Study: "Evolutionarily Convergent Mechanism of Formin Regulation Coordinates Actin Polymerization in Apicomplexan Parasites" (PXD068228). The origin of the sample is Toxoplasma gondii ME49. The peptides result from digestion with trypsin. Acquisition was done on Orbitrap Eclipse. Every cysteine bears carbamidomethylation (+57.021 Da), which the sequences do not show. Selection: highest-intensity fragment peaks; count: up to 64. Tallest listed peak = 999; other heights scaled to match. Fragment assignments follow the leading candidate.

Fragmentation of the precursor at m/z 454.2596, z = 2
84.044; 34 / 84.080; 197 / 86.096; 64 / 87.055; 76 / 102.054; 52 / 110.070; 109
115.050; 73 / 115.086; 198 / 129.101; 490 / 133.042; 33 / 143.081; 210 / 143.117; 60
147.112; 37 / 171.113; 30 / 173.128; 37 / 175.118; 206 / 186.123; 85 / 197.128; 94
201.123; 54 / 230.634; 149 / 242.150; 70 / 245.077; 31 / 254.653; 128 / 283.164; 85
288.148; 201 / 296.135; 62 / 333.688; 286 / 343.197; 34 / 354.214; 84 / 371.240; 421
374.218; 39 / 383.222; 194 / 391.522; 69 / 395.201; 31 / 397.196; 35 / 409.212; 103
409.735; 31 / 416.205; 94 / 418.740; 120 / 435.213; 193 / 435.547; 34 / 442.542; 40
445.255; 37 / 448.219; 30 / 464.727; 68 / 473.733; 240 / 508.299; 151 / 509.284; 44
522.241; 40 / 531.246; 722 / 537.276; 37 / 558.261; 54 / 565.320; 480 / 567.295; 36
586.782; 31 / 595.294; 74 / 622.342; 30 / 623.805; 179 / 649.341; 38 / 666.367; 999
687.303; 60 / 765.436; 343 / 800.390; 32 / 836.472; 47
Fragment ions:
175.118,y1
371.240,y3
508.299,y4
254.653,y4(2+)
565.320,y5
283.164,y5(2+)
666.367,y6
333.688,y6(2+)
765.436,y7
383.222,y7(2+)
836.472,y8
418.740,y8(2+)
143.081,b2
242.150,b3
343.197,b4
537.276,b6
354.214,y3-17
649.341,y6-17
374.218,y7-18(2+)
409.735,y8-18(2+)
115.086,a2
509.284,a6
445.255,precursor-18(2+)
143.117,int. AV-28
171.113,int. AV
173.128,int. VT-28
197.128,int. PV
201.123,int. VT
296.135,int. TGH
395.201,int. VTGH
110.070,imm(H)
Assignment: AAVTGHPVR
Confidence: 99%
Other possibilities: none in contention
Modifications: none | Formula: C39H66N14O11 | Precursor mass error: +1.2 ppm | Share of listed intensity explained: 56% | Bonds covered: 7 of 8 | Source protein: Dense granule protein 5 (GRA5, Q07828) | Observed mass: 906.505 Da